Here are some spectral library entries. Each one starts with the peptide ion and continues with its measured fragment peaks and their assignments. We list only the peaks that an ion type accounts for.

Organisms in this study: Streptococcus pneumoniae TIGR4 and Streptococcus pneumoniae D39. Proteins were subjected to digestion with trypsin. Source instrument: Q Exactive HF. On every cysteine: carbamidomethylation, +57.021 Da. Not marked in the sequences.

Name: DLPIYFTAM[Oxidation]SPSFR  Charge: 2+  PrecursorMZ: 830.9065
136.08   28 [imm(Y)]
175.12   33 [y1]
201.12   56 [a2]
229.12   32 [b2]
326.17   62 [b3]
489.25   29 [y4-NH3]
506.27   56 [y4]
593.30   50 [y5]
811.39   52 [y7]
848.43   100 [y8-CH4SO]
912.42   69 [y8]
1059.48   89 [y9]
1222.53   80 [y10]
Confidence: 99%